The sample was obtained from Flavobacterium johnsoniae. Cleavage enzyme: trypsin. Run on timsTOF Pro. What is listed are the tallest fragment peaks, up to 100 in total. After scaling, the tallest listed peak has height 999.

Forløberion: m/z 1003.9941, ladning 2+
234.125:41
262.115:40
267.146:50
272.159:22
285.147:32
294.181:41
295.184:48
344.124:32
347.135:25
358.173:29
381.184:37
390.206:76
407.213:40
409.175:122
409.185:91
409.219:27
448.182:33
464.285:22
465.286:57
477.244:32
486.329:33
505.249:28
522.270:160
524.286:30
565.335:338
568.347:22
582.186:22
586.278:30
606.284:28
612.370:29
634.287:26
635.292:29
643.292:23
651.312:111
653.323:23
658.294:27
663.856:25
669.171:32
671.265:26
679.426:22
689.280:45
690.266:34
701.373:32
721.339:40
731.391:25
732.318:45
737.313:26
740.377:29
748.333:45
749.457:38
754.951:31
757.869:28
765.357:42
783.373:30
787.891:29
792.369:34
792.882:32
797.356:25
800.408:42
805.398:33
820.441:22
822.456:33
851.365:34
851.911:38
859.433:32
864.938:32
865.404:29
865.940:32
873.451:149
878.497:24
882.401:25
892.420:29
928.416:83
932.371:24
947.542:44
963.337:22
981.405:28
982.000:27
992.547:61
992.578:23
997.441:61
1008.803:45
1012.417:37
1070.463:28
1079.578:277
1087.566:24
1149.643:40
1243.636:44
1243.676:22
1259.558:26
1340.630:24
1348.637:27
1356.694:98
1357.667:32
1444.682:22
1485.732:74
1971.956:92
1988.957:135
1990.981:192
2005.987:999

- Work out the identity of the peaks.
  a2 234.125, b2 262.115, ITG internal 272.159, y2 294.181, b3 409.185, y4 464.285, b4-NH3 505.249, b4 522.270, y5 565.335, b5-NH3 634.287, b5 651.312, b6-NH3 748.333, y7 749.457, b6 765.357, y15-NH3++ 864.938, y15++ 873.451, y8 878.497, b7 928.416, y9 992.547, b8-H2O 997.441, y10 1079.578, y12 1356.694, y13 1485.732

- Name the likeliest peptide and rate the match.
  NFFLENYSNEAITGLFK
Estimated confidence: confident

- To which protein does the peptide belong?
  Uncharacterized protein (Fjoh_0344, A5FN39), residues 342 to 358.